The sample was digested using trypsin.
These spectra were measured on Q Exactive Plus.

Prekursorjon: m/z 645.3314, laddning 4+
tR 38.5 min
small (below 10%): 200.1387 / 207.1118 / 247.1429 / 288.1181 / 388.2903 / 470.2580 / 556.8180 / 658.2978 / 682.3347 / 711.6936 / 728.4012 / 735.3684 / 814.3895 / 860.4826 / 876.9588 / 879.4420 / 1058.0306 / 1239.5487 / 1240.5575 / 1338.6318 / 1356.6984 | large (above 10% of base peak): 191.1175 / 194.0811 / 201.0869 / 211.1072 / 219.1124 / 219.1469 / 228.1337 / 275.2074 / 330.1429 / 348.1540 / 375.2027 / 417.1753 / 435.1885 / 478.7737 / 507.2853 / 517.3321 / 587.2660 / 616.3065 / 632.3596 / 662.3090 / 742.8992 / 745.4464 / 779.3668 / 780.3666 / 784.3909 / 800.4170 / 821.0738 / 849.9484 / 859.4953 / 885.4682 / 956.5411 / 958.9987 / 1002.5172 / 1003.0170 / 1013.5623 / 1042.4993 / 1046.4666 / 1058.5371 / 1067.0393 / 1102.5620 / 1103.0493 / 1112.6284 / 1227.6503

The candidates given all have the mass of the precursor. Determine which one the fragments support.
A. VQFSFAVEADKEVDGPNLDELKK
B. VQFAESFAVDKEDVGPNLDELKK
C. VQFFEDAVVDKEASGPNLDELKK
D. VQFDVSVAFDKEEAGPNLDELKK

VQFAESFAVDKEDVGPNLDELKK, choice B. The number of matched b and y ions is 19 for A, 28 for B, 15 for C and 15 for D.

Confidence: 0.99
Matched peaks:
228.1337	b2
1003.0170	y18 2+ isotope
1013.5623	y9
211.1072	b2-NH3
219.1124	int. FA
885.4682	y16 2+
191.1175	int. FA-CO
478.7737	y8 2+
1067.0393	y19 2+
1002.5172	y18 2+
507.2853	y9 2+
956.5411	y8
849.9484	y15 2+
632.3596	y5
958.9987	y17 2+
745.4464	y6
800.4170	y14 2+
1102.5620	y20 2+
201.0869	int. AE
348.1540	int. FAE
859.4953	y7
375.2027	b3
1227.6503	y11
742.8992	y13 2+
275.2074	y2
517.3321	y4
784.3909	y21 3+
1112.6284	y10
435.1885	int. FAES
1058.5371	y19-H2O 2+ isotope
662.3090	b6
330.1429	int. FAE-H2O
200.1387	a2
388.2903	y3
556.8180	y10 2+
735.3684	y20 3+
711.6936	y19 3+
288.1181	int. AES
1356.6984	y12
876.9588	y16-NH3 2+
470.2580	y8-NH3 2+
1058.0306	y19-H2O 2+
682.3347	int. PNLDEL